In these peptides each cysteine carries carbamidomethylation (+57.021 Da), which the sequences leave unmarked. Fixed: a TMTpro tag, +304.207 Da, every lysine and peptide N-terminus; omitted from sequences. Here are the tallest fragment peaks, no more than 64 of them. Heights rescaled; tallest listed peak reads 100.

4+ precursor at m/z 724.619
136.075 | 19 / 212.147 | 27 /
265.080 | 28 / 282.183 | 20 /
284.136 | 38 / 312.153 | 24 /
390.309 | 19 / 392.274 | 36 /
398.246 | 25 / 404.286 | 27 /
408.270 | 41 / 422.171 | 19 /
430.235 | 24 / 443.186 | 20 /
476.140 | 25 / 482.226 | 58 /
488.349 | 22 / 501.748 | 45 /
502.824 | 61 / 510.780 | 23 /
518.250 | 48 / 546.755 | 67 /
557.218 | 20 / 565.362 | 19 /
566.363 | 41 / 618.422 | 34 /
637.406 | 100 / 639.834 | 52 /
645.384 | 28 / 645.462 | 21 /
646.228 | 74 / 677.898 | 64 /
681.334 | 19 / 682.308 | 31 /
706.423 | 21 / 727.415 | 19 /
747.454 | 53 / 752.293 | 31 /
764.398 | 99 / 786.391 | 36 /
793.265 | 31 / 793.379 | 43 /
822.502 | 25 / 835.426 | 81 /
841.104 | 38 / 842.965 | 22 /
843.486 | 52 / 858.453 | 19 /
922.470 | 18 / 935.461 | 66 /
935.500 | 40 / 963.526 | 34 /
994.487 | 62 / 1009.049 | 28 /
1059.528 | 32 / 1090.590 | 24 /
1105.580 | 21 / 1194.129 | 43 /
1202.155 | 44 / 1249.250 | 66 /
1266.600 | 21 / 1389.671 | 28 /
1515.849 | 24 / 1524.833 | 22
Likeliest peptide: LSLESEGAGEGAAASPELSALEEAFR
Confidence: about even
Also possible: none
Precursor neutral mass: 2894.447 Da
Marked peaks: 390.309 = a1, 618.422 = b3, 747.454 = b4, 764.398 = y6, 835.426 = y7, 922.470 = y8, 963.526 = b6

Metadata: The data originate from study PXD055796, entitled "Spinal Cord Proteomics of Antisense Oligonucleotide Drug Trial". The sample derives from Homo sapiens. Cleavage enzyme: trypsin. Instrument: Orbitrap Astral; fragmentation: HCD.